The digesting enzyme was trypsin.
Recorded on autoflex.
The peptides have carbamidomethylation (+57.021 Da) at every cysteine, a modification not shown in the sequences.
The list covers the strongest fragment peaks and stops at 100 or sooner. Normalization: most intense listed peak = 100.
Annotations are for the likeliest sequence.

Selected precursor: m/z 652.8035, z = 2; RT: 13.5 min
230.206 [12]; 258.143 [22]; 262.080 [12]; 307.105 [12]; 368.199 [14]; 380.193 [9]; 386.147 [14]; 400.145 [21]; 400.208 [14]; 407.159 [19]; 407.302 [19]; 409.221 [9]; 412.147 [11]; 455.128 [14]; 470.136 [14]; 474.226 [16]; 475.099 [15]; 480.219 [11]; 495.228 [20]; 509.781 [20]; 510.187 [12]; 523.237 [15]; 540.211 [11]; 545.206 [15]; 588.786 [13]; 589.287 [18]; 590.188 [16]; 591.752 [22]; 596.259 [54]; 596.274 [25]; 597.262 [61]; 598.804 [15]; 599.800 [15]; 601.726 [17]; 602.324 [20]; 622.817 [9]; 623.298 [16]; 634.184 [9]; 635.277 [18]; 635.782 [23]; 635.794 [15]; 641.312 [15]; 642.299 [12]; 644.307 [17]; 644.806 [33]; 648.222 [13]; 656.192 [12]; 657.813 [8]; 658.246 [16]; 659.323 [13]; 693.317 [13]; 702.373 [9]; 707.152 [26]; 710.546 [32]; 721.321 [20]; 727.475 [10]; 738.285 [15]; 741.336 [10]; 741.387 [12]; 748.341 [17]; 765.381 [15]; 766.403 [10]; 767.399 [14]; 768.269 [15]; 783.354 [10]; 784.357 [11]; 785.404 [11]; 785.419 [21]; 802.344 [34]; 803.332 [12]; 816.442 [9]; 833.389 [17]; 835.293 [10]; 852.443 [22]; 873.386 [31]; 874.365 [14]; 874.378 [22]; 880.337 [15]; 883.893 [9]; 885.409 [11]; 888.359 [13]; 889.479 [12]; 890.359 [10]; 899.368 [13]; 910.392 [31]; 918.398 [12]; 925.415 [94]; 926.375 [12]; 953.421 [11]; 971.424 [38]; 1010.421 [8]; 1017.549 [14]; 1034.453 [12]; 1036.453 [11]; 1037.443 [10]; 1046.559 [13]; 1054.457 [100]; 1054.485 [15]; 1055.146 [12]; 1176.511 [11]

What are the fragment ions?
380.19 b3, 540.21 b4, 596.26 y9++, 602.32 y5, 765.38 y6, 888.36 b7, 925.42 y7, 1036.45 y8-H2O, 1037.44 y8-NH3, 1054.46 y8

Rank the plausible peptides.
LHECYGQEIR
Estimated confidence: confident, 99%
Alternative assignments: -

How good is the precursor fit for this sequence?
Computed m/z 652.8062, giving -4.2 ppm error.